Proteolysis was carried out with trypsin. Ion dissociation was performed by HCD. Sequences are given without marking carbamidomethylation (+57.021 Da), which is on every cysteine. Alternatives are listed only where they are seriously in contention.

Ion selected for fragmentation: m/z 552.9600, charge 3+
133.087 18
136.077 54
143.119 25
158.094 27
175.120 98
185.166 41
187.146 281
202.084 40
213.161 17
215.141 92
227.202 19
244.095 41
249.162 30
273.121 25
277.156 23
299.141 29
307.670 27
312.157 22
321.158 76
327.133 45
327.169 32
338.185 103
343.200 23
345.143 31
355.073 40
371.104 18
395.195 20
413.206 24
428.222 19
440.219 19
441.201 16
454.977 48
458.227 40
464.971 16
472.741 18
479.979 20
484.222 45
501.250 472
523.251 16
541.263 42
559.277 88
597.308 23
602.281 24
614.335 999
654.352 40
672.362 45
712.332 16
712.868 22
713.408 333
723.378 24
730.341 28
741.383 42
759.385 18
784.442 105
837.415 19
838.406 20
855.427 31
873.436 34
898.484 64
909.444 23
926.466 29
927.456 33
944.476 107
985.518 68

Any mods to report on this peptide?
The answer is no.

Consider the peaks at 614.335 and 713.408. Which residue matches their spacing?
The spacing of 99.073 matches valine (V), whose residue mass is 99.068.

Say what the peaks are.
y1+ (175.120), y2+ (338.185), y3+ (501.250), y4+ (614.335), y4++ (307.670), y5+ (713.408), y6+ (784.442), y7+ (898.484), y8+ (985.518), b2+ (215.141), b3+ (343.200), b4+ (458.227), b5+ (559.277), b6+ (672.362), b8+ (873.436), b9+ (944.476), y1-NH3+ (158.094), y2-NH3+ (321.158), y3-NH3+ (484.222), y4-NH3+ (597.308), y12-H2O++ (712.868), b4-H2O+ (440.219), b4-NH3+ (441.201), b5-H2O+ (541.263), b6-H2O+ (654.352), b7-H2O+ (741.383), b8-H2O+ (855.427), b9-H2O+ (926.466), b9-NH3+ (927.456), a2+ (187.146), int VI-CO (185.166), int SN (202.084), int VI (213.161), int QD (244.095), int IY-CO (249.162), int SNA (273.121), int IY (277.156), int QDT-H2O (327.133), int QDT (345.143), Y immonium (136.077)

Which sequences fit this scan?
TLQDTLSNAVIYYR
Conf.: 0.99